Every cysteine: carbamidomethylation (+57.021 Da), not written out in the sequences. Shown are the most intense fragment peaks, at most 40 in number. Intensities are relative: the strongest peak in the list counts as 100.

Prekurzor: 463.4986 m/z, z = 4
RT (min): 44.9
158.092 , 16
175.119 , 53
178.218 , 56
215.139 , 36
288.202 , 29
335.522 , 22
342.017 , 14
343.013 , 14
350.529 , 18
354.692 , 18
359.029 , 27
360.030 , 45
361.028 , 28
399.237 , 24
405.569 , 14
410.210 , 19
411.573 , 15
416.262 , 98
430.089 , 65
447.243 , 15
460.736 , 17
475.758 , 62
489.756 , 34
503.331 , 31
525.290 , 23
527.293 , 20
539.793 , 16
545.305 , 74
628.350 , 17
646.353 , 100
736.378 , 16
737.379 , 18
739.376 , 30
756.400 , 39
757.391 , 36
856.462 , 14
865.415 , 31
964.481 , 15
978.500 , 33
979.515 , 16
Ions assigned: [(175.119, "y1"), (288.202, "y2"), (416.262, "y3"), (545.305, "y4"), (646.353, "y5"), (865.415, "b7"), (978.500, "b8"), (489.756, "b8++"), (158.092, "y1-NH3"), (399.237, "y3-NH3"), (527.293, "y4-H2O"), (628.350, "y5-H2O"), (756.400, "y6-H2O"), (757.391, "y6-NH3"), (856.462, "y7-NH3"), (215.139, "a2")]
Sequence: LEGHK[GG]EGIVQTEQIR, probability 0.99
Modified residues: a diglycine remnant of ubiquitin on K5; Chemical formula: C78H131N25O27; Calculated monoisotopic mass: 1849.9646 Da; Mass error: +0.4 ppm; Matched intensity: 52%; Backbone bonds with an ion: 7 of 14; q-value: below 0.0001; Protein match: Parafibromin (CDC73, Q6P1J9); Location: 157-171; Neutral mass: 1849.965 Da; Stretches of unproven order: L1-G7, V9-Q10

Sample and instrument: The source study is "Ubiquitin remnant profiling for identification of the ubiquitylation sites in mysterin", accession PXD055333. The sample comes from Homo sapiens. Sample details: strain: HEK293T; material: cells; genotype: mysterin RING finger and ATPase mutant (H4014N/K2426A/K2775A) overexpression; extract: K-ε-GG ubiquitin remnant peptide enrichment. The proteins had been digested by trypsin. Instrument and fragmentation method: Orbitrap Fusion Lumos, HCD.